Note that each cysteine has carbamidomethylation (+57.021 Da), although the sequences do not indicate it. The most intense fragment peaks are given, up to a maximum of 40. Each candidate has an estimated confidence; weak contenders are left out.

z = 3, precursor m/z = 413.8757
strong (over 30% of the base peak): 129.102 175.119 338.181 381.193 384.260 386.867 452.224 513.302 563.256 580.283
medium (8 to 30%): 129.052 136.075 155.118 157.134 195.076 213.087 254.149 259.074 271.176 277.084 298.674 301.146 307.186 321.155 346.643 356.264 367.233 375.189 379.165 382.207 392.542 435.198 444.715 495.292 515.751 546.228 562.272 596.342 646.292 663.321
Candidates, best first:
  KAALEM[Oxidation]QNYR, near certain
Modifications: oxidation on M6; Molecular formula: C52H86N16O17S; Theoretical neutral mass: 1238.6078 Da; From protein: Protein Smaug homolog 2 (SAMD4B, Q5PRF9); Observed mass: 1238.605 Da; Order not fixed by the main ion series: K1-A3
Ions assigned:
136.075  immonium Y
175.119  y1
254.149  b3-NH3
259.074  internal EM[Oxidation]-H2O
271.176  b3
277.084  internal EM[Oxidation]
321.155  y2-NH3
338.181  y2
356.264  a4
367.233  b4-NH3
384.260  b4
392.542  prec-CH4SO 3+
435.198  y3-NH3
452.224  y3
495.292  b5-H2O
513.302  b5
562.272  y4-H2O
563.256  y4-NH3
580.283  y4
596.342  b6-CH4SO
663.321  y5-CH4SO

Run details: Biological source: Homo sapiens. For digestion, trypsin was used. Fragment ions were generated by HCD.